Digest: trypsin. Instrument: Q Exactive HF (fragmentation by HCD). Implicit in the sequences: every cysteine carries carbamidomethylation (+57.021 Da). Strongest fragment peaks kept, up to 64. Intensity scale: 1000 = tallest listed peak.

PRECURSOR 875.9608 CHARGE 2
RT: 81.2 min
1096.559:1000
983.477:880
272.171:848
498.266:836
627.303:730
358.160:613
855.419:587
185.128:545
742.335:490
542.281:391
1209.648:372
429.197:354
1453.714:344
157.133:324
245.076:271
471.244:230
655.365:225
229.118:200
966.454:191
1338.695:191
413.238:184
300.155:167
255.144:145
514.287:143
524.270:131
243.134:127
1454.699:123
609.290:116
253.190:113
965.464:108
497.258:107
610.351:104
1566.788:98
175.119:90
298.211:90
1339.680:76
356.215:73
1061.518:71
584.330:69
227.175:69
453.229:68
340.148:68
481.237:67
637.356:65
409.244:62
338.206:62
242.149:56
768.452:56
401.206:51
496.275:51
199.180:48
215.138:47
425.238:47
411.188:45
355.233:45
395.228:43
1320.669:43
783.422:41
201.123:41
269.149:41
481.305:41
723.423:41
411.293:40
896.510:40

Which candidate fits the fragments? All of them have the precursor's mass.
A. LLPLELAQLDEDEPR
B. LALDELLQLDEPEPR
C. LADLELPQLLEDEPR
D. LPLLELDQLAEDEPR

Option B. Match counts for b and y ions: 4 for A, 19 for B, 12 for C and 3 for D.

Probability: 0.99
Peak assignments: 1096.559 [y9+] | 983.477 [y8+] | 272.171 [y2+] | 498.266 [y4+] | 627.303 [y5+] | 358.160 [int LDE] | 855.419 [y7+] | 185.128 [b2+] | 742.335 [y6+] | 542.281 [b5+] | 1209.648 [y10+] | 429.197 [int ALDE] | 1453.714 [y12+] | 157.133 [a2+] | 245.076 [int DE] | 471.244 [int LDEL] | 655.365 [b6+] | 229.118 [int LD] | 966.454 [y8-NH3+] | 1338.695 [y11+] | 413.238 [b4+] | 300.155 [int ALD] | 255.144 [y2-NH3+] | 514.287 [a5+] | 524.270 [b5-H2O+] | 243.134 [int EL] | 965.464 [y8-H2O+] | 1566.788 [y13+] | 175.119 [y1+] | 298.211 [b3+] | 356.215 [int ELL] | 227.175 [int LL] | 340.148 [int LDE-H2O] | 481.237 [y4-NH3+] | 637.356 [b6-H2O+] | 338.206 [int ELL-H2O] | 242.149 [int LQ] | 768.452 [b7+] | 199.180 [int LL-CO] | 215.138 [int EL-CO] | 355.233 [int LLQ] | 395.228 [b4-H2O+] | 1320.669 [y11-H2O+] | 201.123 [int LD-CO] | 896.510 [b8+]